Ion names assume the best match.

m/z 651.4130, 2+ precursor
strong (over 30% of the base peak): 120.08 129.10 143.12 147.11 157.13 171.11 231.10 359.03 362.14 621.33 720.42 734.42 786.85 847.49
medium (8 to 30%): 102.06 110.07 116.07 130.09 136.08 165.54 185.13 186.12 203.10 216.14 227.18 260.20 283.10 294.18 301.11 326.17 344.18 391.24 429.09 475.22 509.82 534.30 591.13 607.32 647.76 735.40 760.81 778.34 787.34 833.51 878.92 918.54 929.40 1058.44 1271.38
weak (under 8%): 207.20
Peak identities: 102.06 (immonium E), 120.08 (immonium F), 129.10 (y1-H2O), 130.09 (y1-NH3), 143.12 (a2), 147.11 (y1), 171.11 (b2), 294.18 (y2), 509.82 (y9++), 720.42 (y6), 833.51 (y7)
Suggested sequence: GILGKIIAEIFK - 0.99
Mods: none | Molecular formula: C63H108N14O15 | Calculated mass: 1300.8119 Da | Mass error: -0.3 ppm | Intensity explained: 29% | Backbone bonds with an ion: 6 of 11 | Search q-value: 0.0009 | Protein match: DNA-directed RNA polymerase subunit beta' (rpoC, P37871) | Location: 618-629

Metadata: The biological material was derived from Bacillus subtilis subsp. subtilis str. 168. Conditions of this sample: strain: 168. The proteins underwent trypsin digestion. These spectra were measured on Q Exactive.